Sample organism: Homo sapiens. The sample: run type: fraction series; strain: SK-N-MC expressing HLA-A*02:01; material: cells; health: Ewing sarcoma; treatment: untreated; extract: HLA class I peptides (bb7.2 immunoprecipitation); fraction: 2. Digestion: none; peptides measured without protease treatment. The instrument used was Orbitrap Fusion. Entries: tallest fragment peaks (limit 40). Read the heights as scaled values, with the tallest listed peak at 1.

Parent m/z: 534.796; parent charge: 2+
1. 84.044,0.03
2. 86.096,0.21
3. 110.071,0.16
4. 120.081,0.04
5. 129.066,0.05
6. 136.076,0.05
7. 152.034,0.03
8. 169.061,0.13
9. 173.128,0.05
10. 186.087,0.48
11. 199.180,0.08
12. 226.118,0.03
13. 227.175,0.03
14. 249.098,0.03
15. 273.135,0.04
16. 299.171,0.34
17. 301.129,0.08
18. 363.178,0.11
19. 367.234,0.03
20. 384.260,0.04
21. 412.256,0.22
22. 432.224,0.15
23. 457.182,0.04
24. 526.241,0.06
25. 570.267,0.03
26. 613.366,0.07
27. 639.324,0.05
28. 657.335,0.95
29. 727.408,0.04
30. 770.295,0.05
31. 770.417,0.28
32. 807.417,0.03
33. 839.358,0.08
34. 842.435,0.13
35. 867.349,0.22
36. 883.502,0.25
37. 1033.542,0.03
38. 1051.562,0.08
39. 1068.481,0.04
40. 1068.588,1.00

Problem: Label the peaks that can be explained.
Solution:
mz,ion
432.224,y3
657.335,y5
770.417,y6
883.502,y7
186.087,b2
299.171,b3
412.256,b4
169.061,b2-NH3
384.260,a4
1068.588,parent
199.180,internal LL-CO
226.118,internal PQ
227.175,internal LL
273.135,internal HY-CO
301.129,internal HY
363.178,internal PQH
526.241,internal PQHY
84.044,immonium Q-NH3
86.096,immonium L/I
110.071,immonium H
136.076,immonium Y

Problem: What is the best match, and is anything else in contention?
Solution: GQLLPQHYL, near certain